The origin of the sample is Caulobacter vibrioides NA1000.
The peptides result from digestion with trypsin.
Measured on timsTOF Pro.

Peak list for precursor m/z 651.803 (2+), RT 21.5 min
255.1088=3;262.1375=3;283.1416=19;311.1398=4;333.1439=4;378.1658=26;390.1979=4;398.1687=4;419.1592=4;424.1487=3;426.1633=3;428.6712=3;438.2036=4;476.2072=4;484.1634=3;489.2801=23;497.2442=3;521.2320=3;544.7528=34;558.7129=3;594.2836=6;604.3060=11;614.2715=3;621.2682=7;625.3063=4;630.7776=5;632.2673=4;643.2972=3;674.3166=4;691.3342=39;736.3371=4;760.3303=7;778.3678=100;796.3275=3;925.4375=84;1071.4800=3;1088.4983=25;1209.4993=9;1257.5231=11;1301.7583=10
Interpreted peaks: 262.14 [y2 +DK], 489.28 [y4 +AR], 604.31 [y5 +D], 691.33 [y6 +S], 778.37 [y7 +S], 925.44 [y8 +F], 1088.50 [y9 +Y], 544.75 [y9^2], 594.28 [y10^2 +V], 378.17 [b3 +DVY], 521.23 [b9^2], 674.32 [y6-NH3], 1071.48 [y9-NH3], 643.30 [parent-NH3^2], 283.14 [int(YF-CO)], 311.14 [int(YF)], 398.17 [int(YFS)]
Candidate sequences:
1) DVYFSSDARDK	firm
PTMs: none; Backbone bonds with an ion: 8 of 10; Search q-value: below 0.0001; Species: Caulobacter vibrioides; Neutral mass: 1301.591 Da